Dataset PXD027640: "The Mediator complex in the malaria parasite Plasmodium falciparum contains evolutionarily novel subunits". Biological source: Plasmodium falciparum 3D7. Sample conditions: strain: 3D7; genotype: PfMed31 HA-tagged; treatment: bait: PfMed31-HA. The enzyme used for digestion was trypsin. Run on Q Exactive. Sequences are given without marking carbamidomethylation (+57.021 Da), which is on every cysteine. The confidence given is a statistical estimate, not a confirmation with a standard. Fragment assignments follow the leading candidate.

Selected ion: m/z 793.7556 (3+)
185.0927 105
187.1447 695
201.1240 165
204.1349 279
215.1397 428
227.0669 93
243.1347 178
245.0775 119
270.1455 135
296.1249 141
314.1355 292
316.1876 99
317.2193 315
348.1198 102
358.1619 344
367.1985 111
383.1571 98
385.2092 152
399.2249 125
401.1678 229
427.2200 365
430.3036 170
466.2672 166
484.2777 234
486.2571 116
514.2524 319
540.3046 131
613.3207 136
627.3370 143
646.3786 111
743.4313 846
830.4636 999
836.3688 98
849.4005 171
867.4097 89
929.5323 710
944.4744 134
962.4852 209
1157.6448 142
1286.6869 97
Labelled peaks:
830.4636 → y8
743.4313 → y7
929.5323 → y9
187.1447 → a2
215.1397 → b2
427.2200 → internal PSEI
358.1619 → internal LED
317.2193 → y3
314.1355 → internal PSE
204.1349 → y2
484.2777 → b5-H2O
401.1678 → internal SPSE
962.4852 → b9-H2O
243.1347 → internal LE
849.4005 → b8-H2O
430.3036 → y4
201.1240 → internal SI
385.2092 → b4-H2O
1157.6448 → y11
296.1249 → internal PSE-H2O
540.3046 → internal PSEII
245.0775 → internal ED
646.3786 → y6
185.0927 → internal SP
316.1876 → b3
1286.6869 → y12
227.0669 → internal ED-H2O
867.4097 → b8
ID: TLTSVYDSILEDIVSPSEIIGK - 0.99
Mods: none | Formula: C106H175N23O38 | Theoretical neutral mass: 2378.2468 Da | Cleavages seen: 12 of 21 | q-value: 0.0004 | Stretches of unproven order: T1-L2, S4-S8, D12-I13, S17-E18, G21-K22